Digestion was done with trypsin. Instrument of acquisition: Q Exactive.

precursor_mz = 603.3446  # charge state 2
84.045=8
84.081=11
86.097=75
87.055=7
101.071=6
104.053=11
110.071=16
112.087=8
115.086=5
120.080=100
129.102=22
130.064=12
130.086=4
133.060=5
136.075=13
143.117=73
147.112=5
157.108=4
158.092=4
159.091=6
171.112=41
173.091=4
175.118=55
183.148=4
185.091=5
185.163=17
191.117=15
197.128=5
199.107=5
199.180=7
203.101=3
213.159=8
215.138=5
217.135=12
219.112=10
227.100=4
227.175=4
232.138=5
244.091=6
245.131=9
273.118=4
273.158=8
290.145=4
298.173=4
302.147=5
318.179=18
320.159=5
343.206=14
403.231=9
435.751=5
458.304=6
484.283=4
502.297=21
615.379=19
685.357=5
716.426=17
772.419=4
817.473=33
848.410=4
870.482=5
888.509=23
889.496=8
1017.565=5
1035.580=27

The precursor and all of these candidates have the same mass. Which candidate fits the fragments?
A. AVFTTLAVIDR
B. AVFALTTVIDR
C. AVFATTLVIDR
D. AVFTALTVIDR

C fits best.

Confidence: 99%
Annotated peaks: y1 at 175.118 | y2 at 290.145 | y3 at 403.231 | y4 at 502.297 | y5 at 615.379 | y6 at 716.426 | y7 at 817.473 | y8 at 888.509 | y9 at 1035.580 | b2 at 171.112 | b3 at 318.179 | y1-18 at 157.108 | y1-17 at 158.092 | y2-17 at 273.118 | y4-18 at 484.283 | y8-18^2 at 435.751 | y9-18 at 1017.565 | a2 at 143.117 | int AT at 173.091 | int TT-18 at 185.091 | int LV-28 at 185.163 | int FA-28 at 191.117 | int TL-18 at 197.128 | int TT at 203.101 | int LV at 213.159 | int TL at 215.138 | int FA at 219.112 | int FAT-18 at 302.147 | int FAT at 320.159 | imm L/I at 86.097 | imm R-17 at 112.087 | imm F at 120.080